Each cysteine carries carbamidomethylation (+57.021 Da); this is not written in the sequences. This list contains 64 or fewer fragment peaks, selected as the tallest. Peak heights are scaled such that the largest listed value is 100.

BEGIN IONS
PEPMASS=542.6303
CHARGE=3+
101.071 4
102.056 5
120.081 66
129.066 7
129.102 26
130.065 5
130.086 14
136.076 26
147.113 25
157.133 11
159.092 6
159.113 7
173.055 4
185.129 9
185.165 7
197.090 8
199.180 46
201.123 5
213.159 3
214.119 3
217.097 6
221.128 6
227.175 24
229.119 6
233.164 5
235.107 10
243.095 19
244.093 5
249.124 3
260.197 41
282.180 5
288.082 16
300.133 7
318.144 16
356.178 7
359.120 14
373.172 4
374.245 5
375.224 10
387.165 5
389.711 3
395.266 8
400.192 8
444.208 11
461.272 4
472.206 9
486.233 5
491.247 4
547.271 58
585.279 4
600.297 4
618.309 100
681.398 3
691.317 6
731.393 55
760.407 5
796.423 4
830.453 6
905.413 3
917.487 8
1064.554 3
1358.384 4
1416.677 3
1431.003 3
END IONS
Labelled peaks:
147.113: y1 +K
260.197: y2 +L
375.224: y3 +D
547.271: y5 +GD
618.309: y6 +A
731.393: y7 +L
830.453: y8 +V
917.487: y9 +S
1064.554: y10 +F
227.175: b2 +LL
374.245: b3 +F
461.272: b4 +S
796.423: b7 +TFS
129.102: y1-H2O
130.086: y1-NH3
600.297: y6-H2O
199.180: a2
101.071: AG-CO internal
129.066: AG internal
157.133: LA-CO internal
173.055: GD internal
185.129: LA internal
185.165: VL-CO internal
201.123: DL-CO internal
213.159: VL internal
217.097: FS-H2O internal
221.128: TF-CO internal
229.119: DL internal
235.107: FS internal
244.093: AGD internal
249.124: TF internal
288.082: GDD internal
359.120: AGDD internal
120.081: imm F
Sequences that fit:
* LLFSTFSVLAGDDLK | 99%
Elemental formula: C76H120N16O23; Matched intensity: 75%; Backbone bonds with an ion: 12 of 14; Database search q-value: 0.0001; From protein: Titin isoform X1 (ttn.2, A0AC58GHF7); Protein's organism: Danio rerio; Precursor neutral mass: 1624.869 Da; Residues whose order the peaks leave open: G11-D12

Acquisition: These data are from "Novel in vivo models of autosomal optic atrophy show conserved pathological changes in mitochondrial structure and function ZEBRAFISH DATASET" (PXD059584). The material is from Danio rerio. The sample: material: larval heads. The protein sample was treated with trypsin for digestion. The instrument was Q Exactive. Fragments with a clear isotope pattern were recalculated as singly charged ions.